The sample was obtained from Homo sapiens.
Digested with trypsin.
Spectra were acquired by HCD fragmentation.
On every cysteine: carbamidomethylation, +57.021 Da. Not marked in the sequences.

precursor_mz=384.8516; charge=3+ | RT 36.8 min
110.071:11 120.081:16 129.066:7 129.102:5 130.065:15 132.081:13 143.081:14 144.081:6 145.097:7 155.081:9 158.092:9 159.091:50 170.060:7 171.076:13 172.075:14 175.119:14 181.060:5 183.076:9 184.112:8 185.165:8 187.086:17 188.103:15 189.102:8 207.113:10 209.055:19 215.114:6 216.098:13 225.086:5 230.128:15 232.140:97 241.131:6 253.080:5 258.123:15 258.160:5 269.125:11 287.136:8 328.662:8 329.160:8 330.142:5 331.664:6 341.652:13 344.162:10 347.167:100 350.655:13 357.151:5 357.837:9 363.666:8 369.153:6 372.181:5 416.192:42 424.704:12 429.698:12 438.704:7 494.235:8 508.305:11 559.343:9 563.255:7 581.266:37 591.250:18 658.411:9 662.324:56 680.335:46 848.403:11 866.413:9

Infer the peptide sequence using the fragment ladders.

For precursor m/z 384.8516 and charge 3+: neutral mass 1151.533 Da.

y series, read from the C-terminus, beginning at water plus a proton (19.018):
y1 175.119: +156.101 = R
y2 232.140: +57.021 = G
y3 347.167: +115.027 = D
y4 494.235: +147.068 = F
y5 581.266: +87.031 = S
y6 680.335: +99.069 = V
y7 866.413: +186.078 = W
Whole peptide (MH+) minus the last y ion: 286.13 = a gap, not read here

b series, reading in from the N-terminus, initial value a proton (1.007):
b2 216.098: +215.091 = possibly N + T, or Q + S
b3 287.136: +71.038 = A

Sequence with mass gaps: (215.091 Da)AWVSFDGR.

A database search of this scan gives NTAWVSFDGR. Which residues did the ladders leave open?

- NT: calculated 215.091, observed 215.091
Calculated mass 1151.536 Da; observed 1151.533 Da.

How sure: very high
Peak annotations: [(175.119, "y1"), (232.140, "y2"), (347.167, "y3"), (494.235, "y4"), (581.266, "y5"), (680.335, "y6"), (866.413, "y7"), (216.098, "b2"), (287.136, "b3"), (158.092, "y1-NH3"), (215.114, "y2-NH3"), (329.160, "y3-H2O"), (330.142, "y3-NH3"), (563.255, "y5-H2O"), (662.324, "y6-H2O"), (331.664, "y6-H2O++"), (848.403, "y7-H2O"), (424.704, "y7-H2O++"), (269.125, "b3-H2O"), (188.103, "a2"), (230.128, "internal AW-CO"), (258.123, "internal AW"), (120.081, "imm(F)"), (159.091, "imm(W)")]